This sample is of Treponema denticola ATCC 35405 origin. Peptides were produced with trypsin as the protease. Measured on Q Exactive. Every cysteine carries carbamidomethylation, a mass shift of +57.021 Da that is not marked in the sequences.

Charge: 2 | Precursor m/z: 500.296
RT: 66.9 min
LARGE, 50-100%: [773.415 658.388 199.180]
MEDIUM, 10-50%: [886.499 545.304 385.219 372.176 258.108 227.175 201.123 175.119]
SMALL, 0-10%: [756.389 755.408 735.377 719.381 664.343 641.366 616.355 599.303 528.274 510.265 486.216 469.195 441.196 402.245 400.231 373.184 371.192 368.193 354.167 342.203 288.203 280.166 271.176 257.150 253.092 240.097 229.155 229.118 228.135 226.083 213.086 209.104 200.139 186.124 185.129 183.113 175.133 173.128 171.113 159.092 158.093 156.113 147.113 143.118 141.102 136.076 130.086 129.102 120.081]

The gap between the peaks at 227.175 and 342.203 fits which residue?
The interval measures 115.028 and matches aspartate (D), residue mass 115.027.

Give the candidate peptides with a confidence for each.
1. IIDLE[Methyl]NIR	fairly high, 90%

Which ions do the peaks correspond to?
y1-NH3+ 158.09
y1+ 175.12
a2+ 199.18
internal NI-CO 200.14
internal ID-CO 201.12
b2+ 227.18
internal NI 228.14
internal ID 229.12
internal LE[Methyl]-CO 229.16
internal E[Methyl]N-H2O 240.10
internal LE[Methyl] 257.15
internal E[Methyl]N 258.11
y2-NH3+ 271.18
y2+ 288.20
b3+ 342.20
internal DLE[Methyl]-H2O 354.17
internal LE[Methyl]N 371.19
internal DLE[Methyl] 372.18
y3-NH3+ 385.22
y3+ 402.25
internal DLE[Methyl]N 486.22
y4-NH3+ 528.27
y4+ 545.30
y5-NH3+ 641.37
y5+ 658.39
y6-H2O+ 755.41
y6-NH3+ 756.39
y6+ 773.42
y7+ 886.50

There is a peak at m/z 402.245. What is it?
m/z 402.245 is assigned as y3+, that is, the last 3 residues (NIR), charge 1+.